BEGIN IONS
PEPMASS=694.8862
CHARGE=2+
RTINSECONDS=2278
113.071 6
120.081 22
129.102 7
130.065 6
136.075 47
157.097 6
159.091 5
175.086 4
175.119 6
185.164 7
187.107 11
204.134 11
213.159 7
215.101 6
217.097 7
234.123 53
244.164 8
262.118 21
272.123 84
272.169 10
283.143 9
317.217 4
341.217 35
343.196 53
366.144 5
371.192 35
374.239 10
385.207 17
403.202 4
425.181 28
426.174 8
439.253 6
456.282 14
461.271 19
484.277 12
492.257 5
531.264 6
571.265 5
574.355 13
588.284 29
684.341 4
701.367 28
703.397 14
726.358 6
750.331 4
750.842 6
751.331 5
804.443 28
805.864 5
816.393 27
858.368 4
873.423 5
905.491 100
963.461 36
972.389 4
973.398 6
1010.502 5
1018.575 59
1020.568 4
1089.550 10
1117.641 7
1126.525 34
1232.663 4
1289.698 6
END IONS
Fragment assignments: 204.134 -> y(2) | 317.217 -> y(3) | 374.239 -> y(4) | 461.271 -> y(5) | 574.355 -> y(6) | 703.397 -> y(7) | 804.443 -> y(8) | 905.491 -> y(9) | 1018.575 -> y(10) | 1117.641 -> y(11) | 1232.663 -> y(12) | 1289.698 -> y(13) | 157.097 -> b(2) | 272.123 -> b(3) | 371.192 -> b(4) | 484.277 -> b(5) | 187.107 -> y(2)-NH3 | 343.196 -> y(7)-H2O++ | 129.102 -> a(2) | 456.282 -> a(5) | 185.164 -> VI-CO internal | 213.159 -> VI internal | 215.101 -> DV internal | 385.207 -> GDVI internal
Leading candidate: VGDVITTEISGLGK
How sure: near certain
Modified residues: none; Formula: C60H105N15O22; Monoisotopic mass: 1387.7559 Da; Precursor mass error: +1.4 ppm; Explained intensity: 50%; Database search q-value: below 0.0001; From protein: Fumarylacetoacetase-like C-terminal domain-containing protein (NEZAVI_LOCUS13602, A0A9P0HNI9)

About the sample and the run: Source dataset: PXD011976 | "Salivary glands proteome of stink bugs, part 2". Organism(s): Nezara viridula. Salivary glands from four mature females dissected, crushed and sonicated in extraction buffer; reduced, alkylated, cleaned up with a 2D Clean-Up Kit, digested in solution with trypsin; LC-MS/MS on Q Exactive Plus, positive ion mode. Recorded for this sample: material: salivary glands; sex and stage: mature female; extract: soluble protein extract, trypsin digest. Protease used: trypsin. The instrument used was Q Exactive Plus.